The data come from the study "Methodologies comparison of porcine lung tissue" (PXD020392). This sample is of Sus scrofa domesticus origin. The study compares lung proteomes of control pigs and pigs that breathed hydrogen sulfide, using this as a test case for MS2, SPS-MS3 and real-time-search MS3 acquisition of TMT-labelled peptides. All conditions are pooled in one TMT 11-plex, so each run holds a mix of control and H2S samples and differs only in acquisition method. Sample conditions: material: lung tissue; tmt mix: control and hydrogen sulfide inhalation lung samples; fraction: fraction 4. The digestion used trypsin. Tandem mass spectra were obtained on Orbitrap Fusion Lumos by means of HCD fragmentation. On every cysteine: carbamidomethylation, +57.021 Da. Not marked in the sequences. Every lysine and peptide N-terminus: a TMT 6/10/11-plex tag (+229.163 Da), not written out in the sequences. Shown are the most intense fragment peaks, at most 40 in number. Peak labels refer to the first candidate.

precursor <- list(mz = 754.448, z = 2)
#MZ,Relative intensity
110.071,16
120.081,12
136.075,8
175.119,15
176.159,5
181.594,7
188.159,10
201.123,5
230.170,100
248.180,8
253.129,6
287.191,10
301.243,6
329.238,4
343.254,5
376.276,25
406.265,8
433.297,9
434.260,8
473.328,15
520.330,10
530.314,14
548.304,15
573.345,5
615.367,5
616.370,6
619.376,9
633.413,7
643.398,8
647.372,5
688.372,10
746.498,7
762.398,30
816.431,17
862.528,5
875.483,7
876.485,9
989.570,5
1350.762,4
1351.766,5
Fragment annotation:
- 376.276: y1 +K
- 433.297: y2 +G
- 520.330: y3 +S
- 633.413: y4 +L
- 746.498: y5 +L
- 287.191: b1 +G
- 434.260: b2 +F
- 548.304: b3 +N
- 647.372: b4 +V
- 762.398: b5 +D
- 875.483: b6 +L
- 406.265: a2
- 619.376: a4
- 120.081: F immonium
- 230.170: tag ion
Proposed peptide: GFNVDLLSGK
Confidence: confident, 99%
Modified residues: only the fixed ones
Molecular formula: C63[13C]8H116N14[15N]2O19
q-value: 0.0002